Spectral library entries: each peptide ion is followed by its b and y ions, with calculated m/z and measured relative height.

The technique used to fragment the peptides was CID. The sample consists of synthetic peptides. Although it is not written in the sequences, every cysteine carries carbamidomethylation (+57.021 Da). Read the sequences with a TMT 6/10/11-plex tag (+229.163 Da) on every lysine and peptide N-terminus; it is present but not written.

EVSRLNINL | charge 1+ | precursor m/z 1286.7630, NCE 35
458.281: 8 b_2;
545.313: 5 b_3;
701.414: 16 b_4;
742.457: 5 y_6;
814.498: 5 b_5;
829.489: 6 y_7;
928.541: 100 b_6;
1041.625: 11 b_7;
1155.668: 49 b_8

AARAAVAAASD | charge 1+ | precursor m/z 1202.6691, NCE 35
363.151: 3 y_4;
372.244: 4 b_2;
528.346: 15 b_3;
533.257: 1 y_6;
599.383: 4 b_4;
670.420: 12 b_5;
675.331: 2 y_8;
769.488: 10 b_6;
831.432: 9 y_9;
840.525: 16 b_7;
902.469: 10 y_10;
911.562: 19 b_8;
982.600: 20 b_9;
1069.632: 100 b_10

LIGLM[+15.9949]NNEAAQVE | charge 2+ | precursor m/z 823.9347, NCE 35
343.254: 33 b_1;
375.187: 17 y_3;
446.225: 17 y_4;
456.338: 67 b_2;
517.262: 17 y_5;
626.444: 33 b_4;
760.347: 33 y_7;
773.479: 67 b_5;
887.522: 17 b_6;
1001.565: 17 b_7;
1130.608: 67 b_8;
1191.531: 33 y_11;
1201.645: 67 b_9;
1272.682: 100 b_10;
1400.740: 67 b_11

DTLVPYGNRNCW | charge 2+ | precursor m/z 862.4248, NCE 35
345.197: 15 b_1;
446.245: 16 b_2;
559.329: 54 b_3;
623.343: 7 b_9²⁺;
635.272: 8 y_4;
658.397: 72 b_4;
680.365: 6 b_10²⁺;
749.315: 2 y_5;
755.450: 2 b_5;
760.380: 13 b_11²⁺;
806.336: 5 y_6;
918.513: 4 b_6;
969.400: 3 y_7;
975.535: 2 b_7;
1066.452: 100 y_8;
1089.578: 2 b_8;
1165.521: 14 y_9;
1278.605: 5 y_10;
1379.652: 14 y_11

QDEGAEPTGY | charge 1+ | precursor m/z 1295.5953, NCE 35
437.203: 1 y_4;
473.256: 17 b_2;
602.298: 11 b_3;
659.320: 10 b_4;
730.357: 25 b_5;
859.399: 100 b_6;
938.374: 1 y_9;
956.452: 3 b_7;
1057.500: 9 b_8;
1114.521: 10 b_9